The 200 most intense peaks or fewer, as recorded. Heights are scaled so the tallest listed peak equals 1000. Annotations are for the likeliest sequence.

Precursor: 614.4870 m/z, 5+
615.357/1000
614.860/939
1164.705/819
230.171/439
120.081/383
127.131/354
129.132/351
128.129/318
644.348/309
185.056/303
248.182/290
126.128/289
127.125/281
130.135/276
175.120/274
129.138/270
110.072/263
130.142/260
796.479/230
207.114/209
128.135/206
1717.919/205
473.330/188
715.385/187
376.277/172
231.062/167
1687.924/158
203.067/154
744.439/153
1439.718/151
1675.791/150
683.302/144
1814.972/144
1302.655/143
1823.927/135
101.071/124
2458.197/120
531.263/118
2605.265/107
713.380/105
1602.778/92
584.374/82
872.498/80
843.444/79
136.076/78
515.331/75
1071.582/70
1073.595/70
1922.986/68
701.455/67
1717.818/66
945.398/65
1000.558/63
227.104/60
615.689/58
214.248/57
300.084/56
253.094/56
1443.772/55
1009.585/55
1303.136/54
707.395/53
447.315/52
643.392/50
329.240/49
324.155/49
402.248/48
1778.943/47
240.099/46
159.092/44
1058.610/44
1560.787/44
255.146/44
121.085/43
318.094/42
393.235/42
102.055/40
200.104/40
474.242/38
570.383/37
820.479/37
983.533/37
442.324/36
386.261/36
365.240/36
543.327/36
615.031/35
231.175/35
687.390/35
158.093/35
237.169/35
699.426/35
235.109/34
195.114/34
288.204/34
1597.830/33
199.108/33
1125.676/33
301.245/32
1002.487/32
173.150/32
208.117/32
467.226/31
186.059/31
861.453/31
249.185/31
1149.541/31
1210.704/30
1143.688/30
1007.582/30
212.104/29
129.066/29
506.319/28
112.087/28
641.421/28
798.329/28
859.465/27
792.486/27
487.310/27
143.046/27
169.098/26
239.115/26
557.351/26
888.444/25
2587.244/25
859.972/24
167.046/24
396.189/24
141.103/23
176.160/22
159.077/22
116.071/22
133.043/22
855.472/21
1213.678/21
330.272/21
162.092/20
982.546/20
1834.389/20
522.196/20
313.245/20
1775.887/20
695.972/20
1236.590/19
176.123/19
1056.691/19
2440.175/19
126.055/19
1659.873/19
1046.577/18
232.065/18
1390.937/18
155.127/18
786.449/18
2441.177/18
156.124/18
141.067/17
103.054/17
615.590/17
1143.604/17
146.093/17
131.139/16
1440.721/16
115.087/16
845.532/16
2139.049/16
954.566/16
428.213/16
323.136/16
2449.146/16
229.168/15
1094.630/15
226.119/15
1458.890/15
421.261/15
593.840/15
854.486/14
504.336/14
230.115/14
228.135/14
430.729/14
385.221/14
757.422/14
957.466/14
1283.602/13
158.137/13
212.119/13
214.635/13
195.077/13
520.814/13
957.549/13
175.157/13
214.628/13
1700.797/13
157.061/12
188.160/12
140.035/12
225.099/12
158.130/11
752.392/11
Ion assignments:
- 175.120: y1
- 467.226: y3
- 683.302: y5
- 798.329: y6
- 945.398: y7
- 1302.655: y8
- 1439.718: y9
- 1602.778: y10
- 158.093: y1-NH3
- 102.055: E immonium
- 110.072: H immonium
- 112.087: R-NH3 immonium
- 120.081: F immonium
- 136.076: Y immonium
- 230.171: tag ion
- 126.128: reporter
- 127.125: reporter
- 127.131: reporter
- 128.129: reporter
- 128.135: reporter
- 129.132: reporter
- 129.138: reporter
- 130.135: reporter
- 130.142: reporter
- 131.139: reporter
- 121.085: F immonium isotope
- 176.123: y1 isotope
- 231.175: tag ion isotope
- 1440.721: y9 isotope
Hits:
- (+229.16)-DDSFFGETSHNYHK(+229.16)FDSEYER [highly likely]
Monoisotopic mass: 3067.3990 Da
Intensity explained: 31%
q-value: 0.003
Protein: Matrin-3 (MATR3, P43243)
Location: 232-252
Taxon: Homo sapiens
Observed mass: 3067.399 Da
Order not shown by the fragments: D1-N11, S17-E18, Y19-E20

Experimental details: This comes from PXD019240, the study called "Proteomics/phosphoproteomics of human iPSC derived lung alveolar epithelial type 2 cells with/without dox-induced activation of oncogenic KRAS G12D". Taxon: Homo sapiens. Experimental condition: strain: iPSC line with NKX2-1 GFP and SFTPC tdTomato reporters; material: iPSC-derived alveolar epithelial type 2 cells; genotype: doxycycline-inducible KRAS G12D in AAVS1; extract: whole proteome; tmt mix: doxycycline vs vehicle. The protease used was trypsin. For these measurements the instrument was Q Exactive HF-X. The software merged each recognised isotope cluster into one peak at charge 1.